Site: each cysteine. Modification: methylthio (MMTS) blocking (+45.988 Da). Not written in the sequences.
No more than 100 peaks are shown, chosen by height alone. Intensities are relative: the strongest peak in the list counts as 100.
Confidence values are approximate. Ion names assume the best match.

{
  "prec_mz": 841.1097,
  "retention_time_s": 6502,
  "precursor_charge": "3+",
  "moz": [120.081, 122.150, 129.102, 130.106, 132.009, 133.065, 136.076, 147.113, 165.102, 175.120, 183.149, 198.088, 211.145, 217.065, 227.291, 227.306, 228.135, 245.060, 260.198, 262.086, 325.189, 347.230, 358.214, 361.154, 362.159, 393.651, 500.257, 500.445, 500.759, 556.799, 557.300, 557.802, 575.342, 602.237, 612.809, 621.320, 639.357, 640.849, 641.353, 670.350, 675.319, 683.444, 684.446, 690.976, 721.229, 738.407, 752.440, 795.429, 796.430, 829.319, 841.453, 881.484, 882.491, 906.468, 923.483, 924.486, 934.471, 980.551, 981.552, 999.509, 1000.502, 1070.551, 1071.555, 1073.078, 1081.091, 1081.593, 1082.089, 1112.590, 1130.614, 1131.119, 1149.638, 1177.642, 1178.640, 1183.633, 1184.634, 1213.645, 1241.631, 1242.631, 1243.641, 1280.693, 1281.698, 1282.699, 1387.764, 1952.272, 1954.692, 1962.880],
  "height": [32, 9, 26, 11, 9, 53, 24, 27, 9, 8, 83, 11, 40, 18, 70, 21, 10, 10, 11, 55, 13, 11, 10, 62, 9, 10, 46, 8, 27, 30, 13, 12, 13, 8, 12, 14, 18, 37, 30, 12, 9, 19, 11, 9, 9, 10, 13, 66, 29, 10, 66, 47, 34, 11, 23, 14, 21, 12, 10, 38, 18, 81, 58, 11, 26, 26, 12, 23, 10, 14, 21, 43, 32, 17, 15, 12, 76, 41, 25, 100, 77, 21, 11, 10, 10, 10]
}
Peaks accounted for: 147.113 (y1 +K); 260.198 (y2 +L); 347.230 (y3 +S); 575.342 (y5 +ID); 738.407 (y6 +Y); 795.429 (y7 +G); 923.483 (y8 +Q); 1070.551 (y9 +F); 1183.633 (y10 +I); 1280.693 (y11 +P); 640.849 (y11++); 1081.091 (y19++); 1130.614 (y20++ +V); 262.086 (b2 +M(ox)N); 361.154 (b3 +V); 675.319 (b6 +GTR); 999.509 (b9 +PIN); 500.257 (b9++); 1112.590 (b10 +L); 556.799 (b10++); 1241.631 (b11 +E); 621.320 (b11++); 129.102 (y1-H2O); 906.468 (y8-NH3); 198.088 (b2-CH4SO); 245.060 (b2-NH3); 1177.642 (b11-CH4SO); 612.809 (b11-NH3++); 1387.764 (b13-CH4SO); 1213.645 (a11); 183.149 (internal-PI-CO); 211.145 (internal-PI); 228.135 (internal-IN); 325.189 (internal-PIN); 358.214 (internal-PIF); 120.081 (immonium F); 136.076 (immonium Y); 362.159 (b3 isotope); 500.759 (b9++ isotope); 557.300 (b10++ isotope); 557.802 (b10++ 2nd isotope); 641.353 (y11++ isotope); 796.430 (y7 isotope); 924.486 (y8 isotope); 1071.555 (y9 isotope); 1081.593 (y19++ isotope); 1082.089 (y19++ 2nd isotope); 1131.119 (y20++ isotope); 1178.640 (b11-CH4SO isotope); 1184.634 (y10 isotope); 1242.631 (b11 isotope); 1243.641 (b11 2nd isotope); 1281.698 (y11 isotope); 1282.699 (y11 2nd isotope)
Hits:
1. M(ox)NVGTRPINLEPIFQGYIDSLK: confident, 99%
Molecular formula: C113H181N29O34S | Monoisotopic mass: 2520.3046 Da | Cleavages seen: 15 of 21 | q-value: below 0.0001 | Species: Homo sapiens | Observed mass: 2520.307 Da | Cleavage: one end was not made by the enzyme

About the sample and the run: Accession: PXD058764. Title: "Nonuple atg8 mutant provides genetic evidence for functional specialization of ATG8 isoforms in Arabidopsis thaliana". Sample species: Arabidopsis thaliana. Protease for the digest: trypsin. MS2 spectra: HCD, acquired on Orbitrap Exploris 480.